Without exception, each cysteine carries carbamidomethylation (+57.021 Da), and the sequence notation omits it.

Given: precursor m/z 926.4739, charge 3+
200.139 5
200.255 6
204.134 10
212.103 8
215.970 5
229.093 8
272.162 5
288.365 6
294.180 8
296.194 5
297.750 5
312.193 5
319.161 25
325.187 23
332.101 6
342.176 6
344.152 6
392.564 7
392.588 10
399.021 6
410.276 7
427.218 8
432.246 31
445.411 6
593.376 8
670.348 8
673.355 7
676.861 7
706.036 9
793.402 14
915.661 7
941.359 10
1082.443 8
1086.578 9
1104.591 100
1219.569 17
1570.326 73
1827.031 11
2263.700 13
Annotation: [(204.134, "y2"), (212.103, "internal PGG"), (229.093, "internal NN"), (294.180, "internal LPT-H2O"), (312.193, "internal LPT"), (319.161, "y3"), (325.187, "b4"), (332.101, "internal CGN"), (342.176, "internal NIN"), (427.218, "internal PTID"), (432.246, "y4"), (673.355, "internal PTIDFV"), (793.402, "y7"), (1086.578, "y10-H2O"), (1104.591, "y10"), (1219.569, "b12")]
Potential peptides:
#1 LPGGIYTVSCGNINNLPTIDFVIN[Deamidated]GK (strong)
PTMs: deamidation on N24
Elemental formula: C124H197N31O39S
Mass error: -3.8 ppm
Intensity explained: 55%
Bonds covered: 7 of 25
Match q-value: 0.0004
Measured neutral mass: 2776.400 Da

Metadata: The sample comes from Schistosoma mansoni. Recorded for this sample: material: esophageal fragment; time: adult, 45 days after mouse infection. The proteins had been digested by trypsin.